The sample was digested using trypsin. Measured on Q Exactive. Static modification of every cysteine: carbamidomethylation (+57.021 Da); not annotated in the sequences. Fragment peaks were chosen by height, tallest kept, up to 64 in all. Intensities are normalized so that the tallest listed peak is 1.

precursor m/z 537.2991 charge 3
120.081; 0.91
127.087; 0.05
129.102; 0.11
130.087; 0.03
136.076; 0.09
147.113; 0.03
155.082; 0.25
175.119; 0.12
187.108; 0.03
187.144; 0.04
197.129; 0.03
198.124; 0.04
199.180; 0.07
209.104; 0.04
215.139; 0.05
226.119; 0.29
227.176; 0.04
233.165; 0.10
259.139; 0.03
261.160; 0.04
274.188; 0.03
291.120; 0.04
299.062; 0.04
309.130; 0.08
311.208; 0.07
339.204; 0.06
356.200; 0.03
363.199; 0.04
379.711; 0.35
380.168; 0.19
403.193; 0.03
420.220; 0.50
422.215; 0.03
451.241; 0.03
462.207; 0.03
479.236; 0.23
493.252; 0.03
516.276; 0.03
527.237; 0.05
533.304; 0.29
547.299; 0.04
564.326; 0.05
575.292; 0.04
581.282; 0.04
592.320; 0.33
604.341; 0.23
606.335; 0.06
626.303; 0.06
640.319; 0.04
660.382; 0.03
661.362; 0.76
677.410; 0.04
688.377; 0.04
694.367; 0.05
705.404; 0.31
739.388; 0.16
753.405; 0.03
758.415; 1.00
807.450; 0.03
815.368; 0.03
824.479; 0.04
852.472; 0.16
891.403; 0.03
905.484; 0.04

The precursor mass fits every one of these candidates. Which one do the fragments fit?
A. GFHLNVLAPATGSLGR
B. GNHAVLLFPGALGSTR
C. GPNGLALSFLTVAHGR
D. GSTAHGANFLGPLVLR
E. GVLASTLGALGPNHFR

The peptide is GNHAVLLFPGALGSTR (B).

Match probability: 0.99
Peaks accounted for:
- 120.08: F immonium
- 127.09: internal-PG-CO
- 155.08: internal-PG
- 175.12: y1
- 199.18: internal-LL-CO
- 209.10: internal-HA
- 226.12: internal-PGA
- 227.18: internal-LL
- 233.17: internal-LF-CO
- 259.14: y2-NH3
- 261.16: internal-LF
- 291.12: b3-H2O
- 309.13: b3
- 339.20: internal-PGAL
- 363.20: y3
- 379.71: y8^2+
- 380.17: b4
- 403.19: y4-NH3
- 420.22: y4
- 422.22: internal-NHAV
- 451.24: a5
- 462.21: b5-NH3
- 479.24: b5
- 516.28: y5-NH3
- 533.30: y5
- 564.33: a6
- 575.29: b6-NH3
- 592.32: b6
- 604.34: y6
- 661.36: y7
- 677.41: a7
- 688.38: b7-NH3
- 705.40: b7
- 758.42: y8
- 824.48: a8
- 852.47: b8
- 905.48: y9